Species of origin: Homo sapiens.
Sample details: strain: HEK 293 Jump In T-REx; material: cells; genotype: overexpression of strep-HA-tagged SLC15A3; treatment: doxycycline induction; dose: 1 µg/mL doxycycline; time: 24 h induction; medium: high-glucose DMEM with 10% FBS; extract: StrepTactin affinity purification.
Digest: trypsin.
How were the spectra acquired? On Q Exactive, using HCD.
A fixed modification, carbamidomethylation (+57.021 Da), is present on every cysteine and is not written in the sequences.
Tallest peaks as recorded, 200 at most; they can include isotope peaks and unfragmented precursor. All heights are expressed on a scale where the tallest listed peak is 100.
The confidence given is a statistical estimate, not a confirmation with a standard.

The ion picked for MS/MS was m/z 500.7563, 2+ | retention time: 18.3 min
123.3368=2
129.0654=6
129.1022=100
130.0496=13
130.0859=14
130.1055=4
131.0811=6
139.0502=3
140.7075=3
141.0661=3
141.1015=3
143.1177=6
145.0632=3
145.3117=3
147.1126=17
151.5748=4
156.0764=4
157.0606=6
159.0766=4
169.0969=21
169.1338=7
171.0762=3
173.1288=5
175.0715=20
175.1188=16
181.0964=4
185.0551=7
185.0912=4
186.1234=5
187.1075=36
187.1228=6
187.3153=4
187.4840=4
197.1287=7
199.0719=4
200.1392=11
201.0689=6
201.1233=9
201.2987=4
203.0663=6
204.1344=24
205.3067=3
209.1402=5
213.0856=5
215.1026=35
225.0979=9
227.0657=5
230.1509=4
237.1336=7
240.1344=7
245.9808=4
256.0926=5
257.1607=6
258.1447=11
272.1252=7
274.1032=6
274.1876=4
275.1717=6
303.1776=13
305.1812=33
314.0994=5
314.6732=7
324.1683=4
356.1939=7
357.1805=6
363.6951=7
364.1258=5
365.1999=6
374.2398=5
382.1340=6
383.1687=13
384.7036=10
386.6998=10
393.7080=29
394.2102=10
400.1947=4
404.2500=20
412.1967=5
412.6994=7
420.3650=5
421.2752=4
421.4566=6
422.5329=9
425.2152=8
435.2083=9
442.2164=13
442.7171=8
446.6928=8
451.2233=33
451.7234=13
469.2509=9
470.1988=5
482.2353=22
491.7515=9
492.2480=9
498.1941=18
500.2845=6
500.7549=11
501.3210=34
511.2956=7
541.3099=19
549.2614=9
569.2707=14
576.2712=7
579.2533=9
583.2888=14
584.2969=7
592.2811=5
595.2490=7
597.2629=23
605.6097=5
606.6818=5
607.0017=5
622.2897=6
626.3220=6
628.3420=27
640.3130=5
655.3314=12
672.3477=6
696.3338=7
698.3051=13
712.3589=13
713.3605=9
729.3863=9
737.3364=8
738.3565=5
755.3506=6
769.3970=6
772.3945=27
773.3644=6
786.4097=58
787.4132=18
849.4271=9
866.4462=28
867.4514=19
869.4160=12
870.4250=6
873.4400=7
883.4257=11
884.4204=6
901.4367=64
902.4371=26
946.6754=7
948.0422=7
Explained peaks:
129.1022	y1-H2O
130.0859	y1-NH3
130.1055	y1-H2O M+1
131.0811	internal GT-CO
141.0661	internal GT-H2O
147.1126	y1
159.0766	internal GT
173.1288	internal VT-CO
186.1234	y2-H2O
187.1075	a2
201.1233	internal VT
204.1344	y2
209.1402	internal HV-CO
215.1026	b2
225.0979	internal SH
237.1336	internal HV
240.1344	internal VTG-H2O
256.0926	internal DGT-H2O
258.1447	internal VTG
272.1252	b3
274.1032	internal DGT
305.1812	y3
314.6732	y6++
324.1683	internal SHV
356.1939	y7-H2O++
365.1999	y7++
383.1687	internal GTSH
384.7036	y8-H2O++
393.7080	y8++
394.2102	y8++ M+1
404.2500	y4
425.2152	internal TSHV
442.2164	y9-H2O++
442.7171	y9-H2O++ M+1
451.2233	y9++
451.7234	y9++ M+1
491.7515	p-H2O++
492.2480	p-NH3++
500.7549	p++
541.3099	y5
569.2707	a6
579.2533	b6-H2O
597.2629	b6
628.3420	y6
696.3338	b7
712.3589	y7-NH3
713.3605	y7-NH3 M+1
729.3863	y7
786.4097	y8
787.4132	y8 M+1
883.4257	y9-H2O
901.4367	y9
902.4371	y9 M+1
Proposed sequence: VDGTSHVTGK (prob. 99%)
Observed mass: 999.498 Da